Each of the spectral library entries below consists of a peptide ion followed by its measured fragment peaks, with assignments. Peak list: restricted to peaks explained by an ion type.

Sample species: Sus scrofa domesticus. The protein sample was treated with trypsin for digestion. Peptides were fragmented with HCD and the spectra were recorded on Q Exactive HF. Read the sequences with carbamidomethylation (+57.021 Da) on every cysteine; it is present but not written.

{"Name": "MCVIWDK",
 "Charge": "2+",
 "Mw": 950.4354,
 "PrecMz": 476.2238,
 "ms2": [[104.053, 61.3, "imm M"], [129.102, 51.1, "y1-H2O"], [130.086, 38.1, "y1-NH3"], [147.113, 100.0, "y1"], [159.092, 25.6, "imm W"], [262.145, 14.7, "y2"], [292.077, 28.8, "b2"], [448.219, 76.6, "y3"], [660.373, 21.6, "y5"], [820.398, 17.9, "y6"]]}
Match probability: 98%

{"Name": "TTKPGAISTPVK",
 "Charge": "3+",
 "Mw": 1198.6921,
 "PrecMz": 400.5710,
 "ms2": [[129.102, 100.0, "y1-H2O"], [130.086, 27.4, "y1-NH3"], [147.113, 33.1, "y1"], [185.092, 8.9, "b2-H2O"], [246.182, 7.3, "y2"], [343.234, 62.9, "y3"], [435.257, 13.5, "y9++"], [444.281, 12.1, "y4"], [531.313, 42.2, "y5"], [538.296, 10.4, "b6-H2O"], [556.308, 17.5, "b6"], [644.398, 7.1, "y6"], [869.506, 27.7, "y9"]]}
Match probability: 99%